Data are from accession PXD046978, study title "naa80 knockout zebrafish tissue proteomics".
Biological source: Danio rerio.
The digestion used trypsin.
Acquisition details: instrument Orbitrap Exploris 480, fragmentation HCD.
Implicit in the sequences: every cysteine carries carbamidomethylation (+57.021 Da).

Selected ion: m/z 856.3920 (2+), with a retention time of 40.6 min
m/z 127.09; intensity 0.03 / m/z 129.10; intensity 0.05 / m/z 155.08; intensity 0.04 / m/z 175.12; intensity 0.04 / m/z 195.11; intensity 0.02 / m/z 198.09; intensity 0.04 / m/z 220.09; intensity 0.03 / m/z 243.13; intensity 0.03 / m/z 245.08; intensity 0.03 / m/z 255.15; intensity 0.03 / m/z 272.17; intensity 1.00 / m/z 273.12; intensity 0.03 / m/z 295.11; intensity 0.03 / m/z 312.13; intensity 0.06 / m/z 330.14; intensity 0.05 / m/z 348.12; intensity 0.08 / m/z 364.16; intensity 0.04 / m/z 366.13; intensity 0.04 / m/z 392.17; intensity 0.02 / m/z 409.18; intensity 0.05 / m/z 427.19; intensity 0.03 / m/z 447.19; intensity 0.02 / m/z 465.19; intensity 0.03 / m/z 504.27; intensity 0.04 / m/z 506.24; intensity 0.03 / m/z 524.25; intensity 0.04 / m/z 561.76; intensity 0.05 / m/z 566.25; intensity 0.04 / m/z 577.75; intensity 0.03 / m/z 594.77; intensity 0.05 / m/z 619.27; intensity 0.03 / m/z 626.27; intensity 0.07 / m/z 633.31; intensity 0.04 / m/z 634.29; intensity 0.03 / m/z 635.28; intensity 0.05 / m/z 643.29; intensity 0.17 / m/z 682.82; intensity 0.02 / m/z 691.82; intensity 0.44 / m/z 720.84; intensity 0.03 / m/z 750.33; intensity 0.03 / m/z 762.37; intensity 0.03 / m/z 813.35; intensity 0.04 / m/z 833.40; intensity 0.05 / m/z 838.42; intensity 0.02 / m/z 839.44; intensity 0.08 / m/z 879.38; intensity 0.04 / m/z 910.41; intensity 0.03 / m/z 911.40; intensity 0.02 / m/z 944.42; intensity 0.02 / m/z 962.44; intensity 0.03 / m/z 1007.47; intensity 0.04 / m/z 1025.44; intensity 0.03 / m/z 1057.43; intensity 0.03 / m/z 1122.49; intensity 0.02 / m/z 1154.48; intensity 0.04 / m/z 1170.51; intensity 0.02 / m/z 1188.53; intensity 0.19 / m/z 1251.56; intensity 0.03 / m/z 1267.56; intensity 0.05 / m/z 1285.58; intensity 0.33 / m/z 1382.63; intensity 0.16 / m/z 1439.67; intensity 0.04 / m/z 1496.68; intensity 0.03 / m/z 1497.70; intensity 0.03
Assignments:
- 504.27: y4
- 633.31: y5 +E
- 762.37: y6 +E
- 833.40: y7 +A
- 962.44: y8 +E
- 1188.53: y10 +PE
- 594.77: y10(2+)
- 1285.58: y11 +P
- 643.29: y11(2+)
- 1382.63: y12 +P
- 691.82: y12(2+)
- 1439.67: y13 +G
- 1496.68: y14 +G
- 273.12: b4
- 330.14: b5 +G
- 427.19: b6 +P
- 524.25: b7 +P
- 750.33: b9 +PE
- 879.38: b10 +E
- 243.13: y2-H2O
- 944.42: y8-H2O
- 1170.51: y10-H2O
- 1267.56: y11-H2O
- 634.29: y11-H2O(2+)
- 682.82: y12-H2O(2+)
- 198.09: b3-H2O
- 312.13: b5-H2O
- 409.18: b6-H2O
- 506.24: b7-H2O
- 127.09: internal GP-CO
- 155.08: internal GP
- 195.11: internal PP
- 245.08: internal DE
Match: GSAGGPPPEEAEEKDEL [99%]
Theoretical neutral mass: 1710.7584 Da | Error: +6.4 ppm | Matched intensity: 52% | Backbone bonds with an ion: 10 of 16 | Species: Danio rerio | Neutral mass: 1710.769 Da | Cleavage: one end was not made by the enzyme | Order taken from the database: G1-A3, P8-E9, K14-L17